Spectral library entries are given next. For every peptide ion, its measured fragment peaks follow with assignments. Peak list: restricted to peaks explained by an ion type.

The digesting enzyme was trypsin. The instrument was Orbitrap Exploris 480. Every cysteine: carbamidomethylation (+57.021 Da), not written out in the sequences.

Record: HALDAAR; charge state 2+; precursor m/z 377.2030
(110.071,8911) "H immonium"
(112.087,346) "R-NH3 immonium"
(157.108,218) "y1-H2O"
(158.092,499) "y1-NH3"
(175.119,1749) "y1"
(181.108,2690) "a2"
(209.103,3140) "b2"
(229.130,350) "y2-NH3"
(304.177,572) "b3-H2O"
(317.193,3384) "y3"
(368.199,301) "prec-H2O^2"
(371.191,303) "internal-ALDA"
(415.193,334) "y4-NH3"
(432.220,1205) "y4"
(437.214,379) "b4"
(508.251,409) "b5"
(528.279,215) "y5-NH3"
(545.303,5981) "y5"
(599.314,282) "y6-NH3"
(616.340,10000) "y6"
(753.398,2408) "prec"
Conf.: 0.99

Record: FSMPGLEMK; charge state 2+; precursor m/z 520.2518
(120.081,6201) "F immonium"
(129.102,1028) "y1-H2O"
(147.113,714) "y1"
(207.113,2046) "a2"
(215.139,1240) "internal-LE-CO"
(217.097,701) "b2-H2O"
(235.108,1871) "b2"
(243.134,627) "internal-LE"
(268.166,504) "internal-PGL"
(278.154,563) "y2"
(389.186,522) "y3-H2O"
(397.208,1942) "internal-PGLE"
(528.249,895) "internal-PGLEM"
(577.301,989) "y5"
(656.342,513) "y6-H2O"
(674.354,10000) "y6"
(805.394,1710) "y7"
(892.424,1483) "y8"
Conf.: 0.99

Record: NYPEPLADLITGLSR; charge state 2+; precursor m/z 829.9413
(136.076,682) "Y immonium"
(250.119,1655) "a2"
(533.304,510) "y5"
(646.387,405) "y6"
(759.472,586) "y7"
(874.497,863) "y8"
(945.536,1279) "y9"
(1058.622,397) "y10"
(1155.672,10000) "y11"
(1284.717,535) "y12"
(1381.769,5181) "y13"
(1544.832,360) "y14"
Conf.: 0.99